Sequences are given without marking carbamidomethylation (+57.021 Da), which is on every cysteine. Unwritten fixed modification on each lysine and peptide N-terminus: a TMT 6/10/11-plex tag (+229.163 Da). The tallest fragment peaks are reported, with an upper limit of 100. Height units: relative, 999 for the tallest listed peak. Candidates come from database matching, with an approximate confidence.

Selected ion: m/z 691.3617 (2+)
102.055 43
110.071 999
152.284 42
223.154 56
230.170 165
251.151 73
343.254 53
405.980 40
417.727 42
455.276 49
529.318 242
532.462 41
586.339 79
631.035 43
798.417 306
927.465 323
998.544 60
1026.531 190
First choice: LADGPDEVHLS
Chance of being right: 0.99
Other possibilities: none found
Elemental formula: C57[13C]4H97N14[15N]O21
Monoisotopic mass: 1380.7088 Da
Bond coverage: 6 of 10
Source protein: Acyl-CoA dehydrogenase family member 11 (ACAD11, Q709F0)
Position in protein: 752-762
Taxon: Homo sapiens
Neutral mass: 1380.709 Da
Peptide ends: one end was not made by the enzyme
Annotated peaks: {"110.07": "Imm-H", "927.47": "b7", "798.42": "b6", "529.32": "b3", "1026.53": "b8", "230.17": "cleaved tag", "586.34": "b4", "251.15": "internal HL", "223.15": "internal HL-CO", "343.25": "b1", "102.06": "Imm-E"}

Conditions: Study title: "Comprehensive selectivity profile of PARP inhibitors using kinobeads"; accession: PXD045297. Species of origin: Homo sapiens. Sample conditions: material: lysate mix of HEK293, K-562, HepG2 cells and placenta; method: kinobeads pull-down, TMT labelled. The sample was digested using trypsin.